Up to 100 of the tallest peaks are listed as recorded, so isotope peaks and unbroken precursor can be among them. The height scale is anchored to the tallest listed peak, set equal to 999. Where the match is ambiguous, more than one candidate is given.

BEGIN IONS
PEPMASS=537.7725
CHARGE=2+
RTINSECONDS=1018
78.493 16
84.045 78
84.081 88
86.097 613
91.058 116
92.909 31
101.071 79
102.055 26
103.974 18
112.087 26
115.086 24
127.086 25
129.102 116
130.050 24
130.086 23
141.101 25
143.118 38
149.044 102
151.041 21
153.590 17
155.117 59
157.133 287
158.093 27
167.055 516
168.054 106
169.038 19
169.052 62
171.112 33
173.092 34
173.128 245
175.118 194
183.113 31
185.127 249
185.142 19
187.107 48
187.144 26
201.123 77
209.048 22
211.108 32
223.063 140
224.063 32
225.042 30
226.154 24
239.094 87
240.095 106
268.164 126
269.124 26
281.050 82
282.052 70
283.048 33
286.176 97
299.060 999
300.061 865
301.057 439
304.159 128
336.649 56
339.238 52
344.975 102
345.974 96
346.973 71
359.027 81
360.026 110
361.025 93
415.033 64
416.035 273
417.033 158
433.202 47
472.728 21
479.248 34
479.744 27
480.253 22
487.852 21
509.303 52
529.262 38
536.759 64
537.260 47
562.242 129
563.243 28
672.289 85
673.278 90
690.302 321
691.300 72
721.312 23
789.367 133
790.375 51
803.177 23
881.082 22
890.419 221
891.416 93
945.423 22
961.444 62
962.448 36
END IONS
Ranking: {"LATVQEEER": "firm"}
Modifications: none | Chemical formula: C44H75N13O18 | Monoisotopic mass: 1073.5353 Da | Precursor error: -4.5 ppm | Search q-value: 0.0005 | From protein: Nitrogen regulation protein B (NITMOv2_3971, A0A0K2GHC1) | Position in protein: 433-441 | Protein's organism: Nitrospira moscoviensis
Assigned peaks:
84.045 immonium E-H2O
86.097 immonium L/I
101.071 immonium Q
102.055 immonium E
112.087 immonium R-NH3
157.133 a2
158.093 y1-NH3
175.118 y1
185.127 b2
268.164 b3-H2O
286.176 b3
304.159 y2
336.649 y5-H2O++
433.202 y3
529.262 precursor-NH3++
562.242 y4
563.243 y4 isotope
672.289 y5-H2O
673.278 y5-NH3
690.302 y5
691.300 y5 isotope
789.367 y6
790.375 y6 isotope
890.419 y7
891.416 y7 isotope
961.444 y8
962.448 y8 isotope

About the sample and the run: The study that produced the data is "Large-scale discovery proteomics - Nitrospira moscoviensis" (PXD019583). The sample was sourced from Nitrospira moscoviensis. The sample: run type: fraction series; strain: M-1; genome: NZ_CP011801.1; material: cells; medium: NOB mineral salts medium with nitrite; setting: membrane bioreactor, steady state; extract: soluble protein fraction, high pH reversed-phase fractionated; fraction: high pH fraction 1. Peptides were produced with trypsin as the protease. Acquisition instrument: Q Exactive.